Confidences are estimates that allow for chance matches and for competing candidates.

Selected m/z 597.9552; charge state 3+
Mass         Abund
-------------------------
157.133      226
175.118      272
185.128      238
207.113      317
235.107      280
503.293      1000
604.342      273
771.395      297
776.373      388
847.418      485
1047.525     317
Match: LANELM(ox)DAANETGSAIR, probability 90%
PTMs: oxidation on M6 | Formula: C72H122N22O29S | Intensity explained: 61% | Observed mass: 1790.844 Da | Residues whose order the peaks leave open: L1-A2, N3-A9, N10-E11, G13-I16
Annotation: y1 = 175.12; y5 = 503.29; y6 = 604.34; y8 = 847.42; b2 = 185.13; a2 = 157.13

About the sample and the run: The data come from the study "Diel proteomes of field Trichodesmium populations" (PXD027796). Sample conditions: organism: Trichodesmium; material: colonies of mixed morphology; setting: open ocean surface, subtropical Atlantic; extract: SDS protein extract, tryptic digest. Peptides were generated by digestion with trypsin. Instrument | Q Exactive HF.